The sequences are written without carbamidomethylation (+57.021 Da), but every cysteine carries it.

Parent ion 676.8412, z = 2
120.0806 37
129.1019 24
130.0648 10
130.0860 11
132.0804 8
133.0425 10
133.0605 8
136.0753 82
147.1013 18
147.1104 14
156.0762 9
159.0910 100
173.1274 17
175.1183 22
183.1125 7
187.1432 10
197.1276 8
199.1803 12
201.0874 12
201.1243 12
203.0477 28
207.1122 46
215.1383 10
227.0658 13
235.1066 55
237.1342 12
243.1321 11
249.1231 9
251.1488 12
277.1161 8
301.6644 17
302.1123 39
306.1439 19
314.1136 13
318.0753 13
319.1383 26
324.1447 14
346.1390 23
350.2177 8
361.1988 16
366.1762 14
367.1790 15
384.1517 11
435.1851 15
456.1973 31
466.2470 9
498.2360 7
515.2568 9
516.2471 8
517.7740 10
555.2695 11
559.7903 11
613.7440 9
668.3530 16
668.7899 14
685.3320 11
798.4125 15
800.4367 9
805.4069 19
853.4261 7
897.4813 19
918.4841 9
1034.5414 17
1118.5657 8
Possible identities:
1. YAAELHLVHWN [99%]
PTMs: none
Elemental formula: C64H89N17O16
Calculated monoisotopic mass: 1351.6673 Da
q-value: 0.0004
Residues the ladder does not order: Y1-A2
Interpreted peaks: y1 (133.06); immonium Y (136.08); immonium W (159.09); int. AE (201.09); a2 (207.11); int. EL-CO (215.14); b2 (235.11); int. VH (237.13); int. EL (243.13); int. LH (251.15); y2-NH3 (302.11); b3 (306.14); y2 (319.14); int. HW (324.14); int. HLV (350.22); b4 (435.19); y3 (456.20); b9++ (517.77); y4 (555.27); y9++ (559.79); y5 (668.35); b6 (685.33); b7 (798.41); y6 (805.41); b8 (897.48); y7 (918.48); b9 (1034.54); y9 (1118.57)

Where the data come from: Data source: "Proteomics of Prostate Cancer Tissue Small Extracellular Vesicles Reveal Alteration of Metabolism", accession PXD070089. Species: Mus musculus. Recorded for this sample: material: prostate tissue small extracellular vesicles; extract: ultracentrifugation with iodixanol density cushion. Proteolytic enzyme: trypsin. Setup: Q Exactive HF, HCD.